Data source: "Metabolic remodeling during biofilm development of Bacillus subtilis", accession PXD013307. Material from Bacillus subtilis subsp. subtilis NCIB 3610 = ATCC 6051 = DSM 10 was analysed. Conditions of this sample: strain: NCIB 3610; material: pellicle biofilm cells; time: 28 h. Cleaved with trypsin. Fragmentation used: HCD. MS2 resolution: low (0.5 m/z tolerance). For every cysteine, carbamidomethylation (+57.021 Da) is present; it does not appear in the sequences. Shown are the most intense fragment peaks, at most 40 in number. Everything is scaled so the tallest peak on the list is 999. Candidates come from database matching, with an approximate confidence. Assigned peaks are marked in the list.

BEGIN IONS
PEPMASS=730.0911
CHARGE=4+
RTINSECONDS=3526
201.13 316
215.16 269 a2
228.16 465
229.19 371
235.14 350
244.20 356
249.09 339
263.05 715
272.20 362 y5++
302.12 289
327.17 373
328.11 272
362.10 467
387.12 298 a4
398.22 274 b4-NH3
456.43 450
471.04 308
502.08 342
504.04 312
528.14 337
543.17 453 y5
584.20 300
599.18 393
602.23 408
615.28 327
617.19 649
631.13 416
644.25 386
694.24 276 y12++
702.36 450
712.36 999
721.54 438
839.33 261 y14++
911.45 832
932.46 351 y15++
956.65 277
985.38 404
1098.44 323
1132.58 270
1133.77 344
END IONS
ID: EIATFAGGCFWCMVKPFDEQPGIEK
Assignment confidence: tentative, 60%